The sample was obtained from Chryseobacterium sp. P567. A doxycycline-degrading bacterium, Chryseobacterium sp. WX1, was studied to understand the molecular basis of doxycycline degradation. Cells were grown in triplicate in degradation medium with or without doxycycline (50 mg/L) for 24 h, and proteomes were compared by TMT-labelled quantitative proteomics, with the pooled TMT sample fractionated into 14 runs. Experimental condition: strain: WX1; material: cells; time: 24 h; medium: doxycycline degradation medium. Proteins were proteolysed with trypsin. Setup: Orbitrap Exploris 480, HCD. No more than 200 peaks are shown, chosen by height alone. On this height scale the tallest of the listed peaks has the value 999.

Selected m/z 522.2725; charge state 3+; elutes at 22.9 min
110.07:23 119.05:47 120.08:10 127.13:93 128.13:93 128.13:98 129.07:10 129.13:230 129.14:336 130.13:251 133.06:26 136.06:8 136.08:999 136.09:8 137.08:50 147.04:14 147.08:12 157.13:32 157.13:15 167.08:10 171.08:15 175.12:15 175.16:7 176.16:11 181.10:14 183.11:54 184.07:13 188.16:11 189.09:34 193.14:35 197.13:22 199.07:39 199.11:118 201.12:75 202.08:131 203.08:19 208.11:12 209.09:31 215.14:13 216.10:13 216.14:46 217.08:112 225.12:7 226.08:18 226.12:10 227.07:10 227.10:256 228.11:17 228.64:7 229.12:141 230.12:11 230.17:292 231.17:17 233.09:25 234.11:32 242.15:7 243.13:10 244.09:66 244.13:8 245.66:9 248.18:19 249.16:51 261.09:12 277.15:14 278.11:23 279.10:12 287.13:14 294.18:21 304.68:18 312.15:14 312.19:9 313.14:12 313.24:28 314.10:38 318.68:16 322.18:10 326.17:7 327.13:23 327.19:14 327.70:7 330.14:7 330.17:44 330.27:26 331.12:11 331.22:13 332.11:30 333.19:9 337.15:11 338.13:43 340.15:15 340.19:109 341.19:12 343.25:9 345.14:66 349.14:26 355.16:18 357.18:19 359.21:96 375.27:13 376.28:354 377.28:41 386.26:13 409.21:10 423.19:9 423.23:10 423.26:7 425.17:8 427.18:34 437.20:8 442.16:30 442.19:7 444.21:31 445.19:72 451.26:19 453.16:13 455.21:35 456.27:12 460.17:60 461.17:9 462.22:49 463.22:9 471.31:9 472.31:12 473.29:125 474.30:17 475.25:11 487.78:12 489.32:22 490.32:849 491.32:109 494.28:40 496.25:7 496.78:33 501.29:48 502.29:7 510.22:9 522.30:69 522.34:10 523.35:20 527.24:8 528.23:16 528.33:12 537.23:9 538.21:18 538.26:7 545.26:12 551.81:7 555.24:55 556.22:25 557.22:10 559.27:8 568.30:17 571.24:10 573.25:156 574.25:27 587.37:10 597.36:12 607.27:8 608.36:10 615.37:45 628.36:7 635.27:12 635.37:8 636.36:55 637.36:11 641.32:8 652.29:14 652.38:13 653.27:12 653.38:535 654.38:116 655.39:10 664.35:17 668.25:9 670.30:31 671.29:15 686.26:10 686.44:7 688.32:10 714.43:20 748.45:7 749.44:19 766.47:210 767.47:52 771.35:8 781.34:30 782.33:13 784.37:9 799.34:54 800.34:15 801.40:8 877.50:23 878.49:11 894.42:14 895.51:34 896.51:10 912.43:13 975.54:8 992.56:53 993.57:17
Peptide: LDTDQPELYNK[TMT6plex]
Match probability: 0.99
Modified residues: a TMT 6/10/11-plex tag on K11
Monoisotopic mass: 1563.7983 Da
Error: -1.7 ppm
Explained intensity: 78%
Bonds covered: 9 of 10
Observed mass: 1563.796 Da
Peak labels:
- imm. Y, 136.08
- y2, 490.32
- y3, 653.38
- y1, 376.28
- tag reporter, 129.14
- cleaved tag, 230.17
- int. PE, 227.10
- tag reporter, 130.13
- tag reporter, 129.13
- y4, 766.47
- b5, 573.25
- b2, 229.12
- y2-NH3, 473.29
- int. PE-CO, 199.11
- y3 isotope, 654.38
- int. DT, 217.08
- y2 isotope, 491.32
- int. PEL, 340.19
- tag reporter, 128.13
- tag reporter, 128.13
- tag reporter, 127.13
- a2, 201.12
- b4, 445.19
- int. DQ, 244.09
- int. TDQ, 345.14
- int. DTDQ, 460.17
- b5-H2O, 555.24
- y3-NH3, 636.36
- b7, 799.34
- y6, 992.56
- y4 isotope, 767.47
- int. LY-CO, 249.16
- imm. Y isotope, 137.08
- b3, 330.17
- y1 isotope, 377.28
- int. DT-H2O, 199.07
- int. DTD-H2O, 314.10
- y5, 895.51
- b4-H2O, 427.18
- int. DT-CO, 189.09
- y6(2+), 496.78
- b6, 670.30
- int. PE-H2O, 209.09
- b7-H2O, 781.34
- int. DTD, 332.11
- b5 isotope, 574.25
- b5-NH3, 556.22
- int. YN, 278.11
- y5-H2O, 877.50
- int. TDQ-H2O, 327.13
- y4-NH3, 749.44
- int. QPE, 355.16
- int. PE isotope, 228.11
- y6 isotope, 993.57
- cleaved tag isotope, 231.17
- y2-NH3 isotope, 474.30
- y3-NH3(2+), 318.68
- b7 isotope, 800.34
- b8-H2O, 894.42
- b6-H2O, 652.29
- y3(2+), 327.19
- b3-H2O, 312.15
- int. LY, 277.15
- int. EL-CO, 215.14
- int. DQ-CO, 216.10
- b8, 912.43
- y2-H2O, 472.31
- y6-H2O(2+), 487.78
- b6-NH3, 653.27
- int. PEL isotope, 341.19
- a5, 545.26
- y5-NH3, 878.49
- b2 isotope, 230.12
- int. QPE-H2O, 337.15
- y3-NH3 isotope, 637.36
- int. EL, 243.13
- b5-NH3 isotope, 557.22
- int. QP, 226.12
- int. PEL-H2O, 322.18
- y3 2nd isotope, 655.39
- y5 isotope, 896.51
- int. DTDQ isotope, 461.17
- y2(2+), 245.66
- y3-H2O, 635.37
- a7, 771.35
- y6-NH3, 975.54
- y7-H2O(2+), 551.81
- y3(2+) isotope, 327.70
- int. TDQP, 442.19
- y4-H2O, 748.45
- int. EL-H2O, 225.12